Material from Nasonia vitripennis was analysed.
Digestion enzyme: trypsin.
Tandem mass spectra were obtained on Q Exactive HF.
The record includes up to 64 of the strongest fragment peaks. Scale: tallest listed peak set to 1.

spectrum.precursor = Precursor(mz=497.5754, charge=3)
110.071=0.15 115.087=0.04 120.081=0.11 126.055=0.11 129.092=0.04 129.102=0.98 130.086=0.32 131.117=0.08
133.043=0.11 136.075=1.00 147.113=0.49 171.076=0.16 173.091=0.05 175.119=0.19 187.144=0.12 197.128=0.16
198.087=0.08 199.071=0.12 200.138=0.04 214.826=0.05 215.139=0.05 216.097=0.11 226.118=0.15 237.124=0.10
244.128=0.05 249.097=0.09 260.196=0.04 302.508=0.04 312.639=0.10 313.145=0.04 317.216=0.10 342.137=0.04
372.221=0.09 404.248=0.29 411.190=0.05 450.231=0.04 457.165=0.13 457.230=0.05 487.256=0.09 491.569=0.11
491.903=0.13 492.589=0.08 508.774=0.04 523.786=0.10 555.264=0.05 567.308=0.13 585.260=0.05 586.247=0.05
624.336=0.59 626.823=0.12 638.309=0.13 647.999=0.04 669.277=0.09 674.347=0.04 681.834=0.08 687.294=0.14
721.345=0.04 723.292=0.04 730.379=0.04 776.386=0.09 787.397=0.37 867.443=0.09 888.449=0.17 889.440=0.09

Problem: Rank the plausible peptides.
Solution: QSGSDKTYGYSGIK
Probability correct: 0.99
Could also be: none close

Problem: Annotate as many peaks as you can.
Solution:
y1-H2O: 129.102
y1-NH3: 130.086
Y immonium: 136.075
y1: 147.113
b2-H2O: 198.087
b2-NH3: 199.071
b2: 216.097
int(DK): 244.128
y2: 260.196
y3: 317.216
b4-H2O: 342.137
y4: 404.248
int(KTYG): 450.231
b5-H2O: 457.165
p-H2O+++: 491.569
p-NH3+++: 491.903
y9++: 508.774
y5: 567.308
b6-H2O: 585.260
b6-NH3: 586.247
y6: 624.336
y12++: 638.309
y13++: 681.834
b7-NH3: 687.294
y7: 787.397
y8: 888.449

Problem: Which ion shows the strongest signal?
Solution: m/z 136.075 corresponds to Y immonium, i.e. the immonium ion of tyrosine.